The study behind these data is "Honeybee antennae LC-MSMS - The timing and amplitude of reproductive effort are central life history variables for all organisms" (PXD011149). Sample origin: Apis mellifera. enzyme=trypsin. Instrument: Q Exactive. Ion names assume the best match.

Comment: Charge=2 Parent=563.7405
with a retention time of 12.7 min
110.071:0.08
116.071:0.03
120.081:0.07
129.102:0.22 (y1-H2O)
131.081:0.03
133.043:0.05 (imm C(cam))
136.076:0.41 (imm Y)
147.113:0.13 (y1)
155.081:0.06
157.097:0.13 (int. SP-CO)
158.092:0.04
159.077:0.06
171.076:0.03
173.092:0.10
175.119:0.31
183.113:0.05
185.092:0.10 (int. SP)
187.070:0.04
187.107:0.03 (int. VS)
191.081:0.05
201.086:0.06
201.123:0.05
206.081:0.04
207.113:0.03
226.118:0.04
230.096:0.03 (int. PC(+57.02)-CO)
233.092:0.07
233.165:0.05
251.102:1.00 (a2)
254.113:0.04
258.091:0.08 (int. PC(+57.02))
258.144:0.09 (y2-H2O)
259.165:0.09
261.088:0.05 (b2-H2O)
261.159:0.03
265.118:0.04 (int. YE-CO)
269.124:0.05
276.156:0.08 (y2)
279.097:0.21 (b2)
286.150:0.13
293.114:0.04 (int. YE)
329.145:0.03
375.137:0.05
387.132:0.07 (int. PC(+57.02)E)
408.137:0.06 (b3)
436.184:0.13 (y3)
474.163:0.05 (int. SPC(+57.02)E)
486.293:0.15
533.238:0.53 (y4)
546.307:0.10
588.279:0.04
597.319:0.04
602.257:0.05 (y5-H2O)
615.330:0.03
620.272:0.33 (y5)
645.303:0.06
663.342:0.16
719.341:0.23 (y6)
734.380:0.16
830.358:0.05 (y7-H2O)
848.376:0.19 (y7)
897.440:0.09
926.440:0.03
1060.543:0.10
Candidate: DYEVSPC(+57.02)EK [confident, 99%]
Calculated monoisotopic mass: 1125.4648 Da
Bond coverage: 7 of 8
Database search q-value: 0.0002